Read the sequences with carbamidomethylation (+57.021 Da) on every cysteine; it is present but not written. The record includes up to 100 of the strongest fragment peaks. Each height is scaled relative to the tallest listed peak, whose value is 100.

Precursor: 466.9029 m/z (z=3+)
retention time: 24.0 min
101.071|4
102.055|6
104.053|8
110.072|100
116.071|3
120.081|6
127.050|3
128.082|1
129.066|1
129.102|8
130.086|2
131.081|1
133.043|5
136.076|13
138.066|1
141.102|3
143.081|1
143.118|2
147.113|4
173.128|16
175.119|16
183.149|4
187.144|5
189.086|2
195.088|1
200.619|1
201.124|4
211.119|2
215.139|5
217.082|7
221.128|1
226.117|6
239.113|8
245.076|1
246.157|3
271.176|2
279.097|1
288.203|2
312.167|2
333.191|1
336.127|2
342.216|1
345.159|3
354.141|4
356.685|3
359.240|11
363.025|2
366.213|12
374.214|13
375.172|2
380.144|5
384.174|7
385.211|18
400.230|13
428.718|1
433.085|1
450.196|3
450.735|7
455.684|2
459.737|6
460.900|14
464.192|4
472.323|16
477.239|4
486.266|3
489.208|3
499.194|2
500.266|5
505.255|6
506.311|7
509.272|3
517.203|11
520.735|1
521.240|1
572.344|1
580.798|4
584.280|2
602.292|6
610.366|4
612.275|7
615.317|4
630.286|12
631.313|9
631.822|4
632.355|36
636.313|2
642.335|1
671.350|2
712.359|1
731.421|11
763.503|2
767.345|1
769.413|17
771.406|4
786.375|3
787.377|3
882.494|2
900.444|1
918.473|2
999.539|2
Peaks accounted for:
110.072,immonium H
133.043,immonium C(cam)
136.076,immonium Y
175.119,y1
189.086,TD-CO internal
211.119,a2
217.082,TD internal
239.113,b2
271.176,y2-NH3
279.097,DY internal
288.203,y2
336.127,b3-H2O
342.216,y3-NH3
345.159,CLA internal
354.141,b3
359.240,y3
375.172,b6-H2O^2+
380.144,TDY internal
384.174,b6^2+
385.211,y6^2+
460.900,p-H2O^3+
464.192,b7^2+
472.323,y4
489.208,a4
499.194,b4-H2O
517.203,b4
520.735,b8^2+
521.240,b8^2+ isotope
580.798,y9^2+
602.292,a5
612.275,b5-H2O
630.286,b5
632.355,y5
767.345,b6
769.413,y6
882.494,y7
Proposed peptides:
1. HTDYIHCLALR (prob. 0.99)
PTMs: only the fixed ones; Calculated mass: 1397.6874 Da; Matched intensity: 57%; Backbone bonds with an ion: 9 of 10; From protein: THO complex subunit 6 (THOC6, Q86W42)

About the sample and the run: Organism(s): Homo sapiens. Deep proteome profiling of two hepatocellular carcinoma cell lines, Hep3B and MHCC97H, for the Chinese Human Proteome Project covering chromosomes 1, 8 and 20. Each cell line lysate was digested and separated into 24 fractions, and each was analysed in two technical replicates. Sample conditions: run type: fraction series; strain: Hep3B; material: cells; health: hepatocellular carcinoma; method: Q Exactive, data-dependent LC-MS/MS; fraction: fraction 8. The fragmentation method was HCD.